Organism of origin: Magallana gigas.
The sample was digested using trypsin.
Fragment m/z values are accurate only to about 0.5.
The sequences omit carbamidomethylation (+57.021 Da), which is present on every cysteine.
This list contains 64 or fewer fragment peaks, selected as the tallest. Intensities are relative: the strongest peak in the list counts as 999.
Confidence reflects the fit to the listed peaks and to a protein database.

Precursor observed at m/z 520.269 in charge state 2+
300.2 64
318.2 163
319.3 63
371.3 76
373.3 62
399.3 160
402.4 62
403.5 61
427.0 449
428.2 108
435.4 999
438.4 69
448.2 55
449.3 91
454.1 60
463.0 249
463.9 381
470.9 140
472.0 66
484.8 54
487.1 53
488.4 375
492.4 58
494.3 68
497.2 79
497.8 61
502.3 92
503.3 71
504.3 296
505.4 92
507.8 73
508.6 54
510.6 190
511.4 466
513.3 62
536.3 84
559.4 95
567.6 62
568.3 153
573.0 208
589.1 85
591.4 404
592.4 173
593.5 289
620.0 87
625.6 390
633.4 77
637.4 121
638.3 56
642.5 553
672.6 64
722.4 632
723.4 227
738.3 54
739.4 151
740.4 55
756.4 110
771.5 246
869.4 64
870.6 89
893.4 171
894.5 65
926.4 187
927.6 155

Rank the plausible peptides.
{"LGM[Oxidation]MSPFIK": 0.95}

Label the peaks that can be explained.
mz,ion
435.4,y7^2+
722.4,y6
511.4,p-H2O^2+
591.4,y5
463.9,y8^2+
504.3,y4
723.4,y6 M+1
926.4,y8
592.4,y5 M+1
893.4,b8
318.2,b3
505.4,y4 M+1
449.3,b4
536.3,b5
633.4,b6
894.5,b8 M+1
869.4,y7
300.2,b3-H2O

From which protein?
Dihydrolipoyllysine-residue succinyltransferase component of 2-oxoglutarate dehydrogenase complex, mitochondrial (A0A8W8I7C5), residues 319 to 327 (other genes whose proteins hold it: 5).

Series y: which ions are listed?
y4, y5, y6, y7 and y8.

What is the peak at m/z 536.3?
Peak at m/z 536.3, assigned b5: the first 5 residues (LGMMS), charge 1+.

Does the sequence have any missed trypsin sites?
No missed cleavages.